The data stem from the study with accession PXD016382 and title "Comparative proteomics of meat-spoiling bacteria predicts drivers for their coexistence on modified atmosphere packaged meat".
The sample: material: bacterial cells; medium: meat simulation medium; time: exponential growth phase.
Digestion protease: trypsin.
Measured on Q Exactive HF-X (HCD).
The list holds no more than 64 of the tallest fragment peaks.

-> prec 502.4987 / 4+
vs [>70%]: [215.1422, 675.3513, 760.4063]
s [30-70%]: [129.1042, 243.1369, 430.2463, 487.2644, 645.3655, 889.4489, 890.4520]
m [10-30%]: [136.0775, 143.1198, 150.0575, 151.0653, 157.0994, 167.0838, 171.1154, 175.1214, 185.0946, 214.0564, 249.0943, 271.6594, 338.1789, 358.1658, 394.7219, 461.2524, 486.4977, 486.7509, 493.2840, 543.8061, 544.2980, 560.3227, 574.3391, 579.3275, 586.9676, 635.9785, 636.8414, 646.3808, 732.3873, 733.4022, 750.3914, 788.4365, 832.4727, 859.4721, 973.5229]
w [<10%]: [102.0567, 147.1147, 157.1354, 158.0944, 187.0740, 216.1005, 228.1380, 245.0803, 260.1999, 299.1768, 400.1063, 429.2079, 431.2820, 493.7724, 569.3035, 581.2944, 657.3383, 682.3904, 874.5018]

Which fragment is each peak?
175.1214 y1 +R; 431.2820 y3 +QK; 560.3227 y4 +E; 675.3513 y5 +D; 338.1789 y5^2; 788.4365 y6 +L; 394.7219 y6^2; 859.4721 y7 +A; 973.5229 y8 +N; 487.2644 y8^2; 543.8061 y9^2 +L; 579.3275 y10^2 +A; 636.8414 y11^2 +D; 586.9676 y15^3; 635.9785 y16^3 +M[+15.9949]; 249.0943 b2 +TM[+15.9949]; 158.0944 y1-17; 271.6594 y4-18^2; 657.3383 y5-18; 185.0946 b2-64; 486.4977 p-64^4; 299.1768 int(ALN); 358.1658 int(LDE); 102.0567 immonium E; 486.7509 p-64^4+i

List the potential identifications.
TM[+15.9949]DENKDALNALDEQKR
Probability correct: 99%

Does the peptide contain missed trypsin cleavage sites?
The count is 2, after K6 and K16.

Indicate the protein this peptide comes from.
3D domain-containing protein (RAK27_02780, A0AAW9JVB1, Carnobacterium maltaromaticum), residues 194 to 210.

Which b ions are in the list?
b2.